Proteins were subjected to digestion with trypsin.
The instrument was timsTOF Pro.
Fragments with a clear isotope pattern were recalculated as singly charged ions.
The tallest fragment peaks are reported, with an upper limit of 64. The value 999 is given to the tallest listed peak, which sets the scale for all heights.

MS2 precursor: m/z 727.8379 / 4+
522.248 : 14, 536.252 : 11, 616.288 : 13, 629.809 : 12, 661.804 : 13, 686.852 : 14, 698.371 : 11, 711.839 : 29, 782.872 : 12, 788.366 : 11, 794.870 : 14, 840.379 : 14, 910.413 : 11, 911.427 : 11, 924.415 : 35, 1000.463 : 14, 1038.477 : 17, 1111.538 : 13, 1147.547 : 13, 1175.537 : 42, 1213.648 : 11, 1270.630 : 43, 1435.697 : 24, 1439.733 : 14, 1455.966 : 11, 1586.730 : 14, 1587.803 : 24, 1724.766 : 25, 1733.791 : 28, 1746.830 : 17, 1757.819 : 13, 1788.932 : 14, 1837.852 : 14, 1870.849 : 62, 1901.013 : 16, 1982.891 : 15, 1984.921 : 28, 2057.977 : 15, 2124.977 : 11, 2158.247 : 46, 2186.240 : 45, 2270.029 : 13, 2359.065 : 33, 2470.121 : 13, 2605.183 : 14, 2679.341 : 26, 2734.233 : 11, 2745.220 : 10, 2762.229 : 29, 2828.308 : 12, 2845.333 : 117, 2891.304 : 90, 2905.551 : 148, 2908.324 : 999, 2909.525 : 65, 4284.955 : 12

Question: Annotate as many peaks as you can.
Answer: 2908.324 is precursor; 1870.849 is y14; 1175.537 is b9; 924.415 is y7; 711.839 is precursor-CH4SO++++; 2762.229 is b21; 1984.921 is b15; 1733.791 is y13; 1724.766 is b13; 1435.697 is b11; 1038.477 is b8; 2057.977 is b16-CH4SO; 1586.730 is y12; 1837.852 is b14; 522.248 is b12+++; 1147.547 is a9; 1111.538 is b9-CH4SO; 616.288 is b5; 661.804 is b10++; 2470.121 is b19; 782.872 is b12++; 2734.233 is y21-H2O; 536.252 is y8++; 910.413 is b7; 2745.220 is b21-NH3

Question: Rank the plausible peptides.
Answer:
#1 RNPTM[Oxidation]FFQHFIEC[Carbamidomethyl]IFHFNSYEK (prob. 99%)

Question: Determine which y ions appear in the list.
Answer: y7, y8, y12, y13 and y14.

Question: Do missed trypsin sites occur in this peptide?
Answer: 1, namely after R1.

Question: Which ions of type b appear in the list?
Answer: b5, b7, b8, b9, b10, b11, b12, b13, b14, b15, b19 and b21.

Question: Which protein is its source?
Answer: Condensin-2 complex subunit D3 (Ncapd3, Q6ZQK0), residues 1042 to 1063.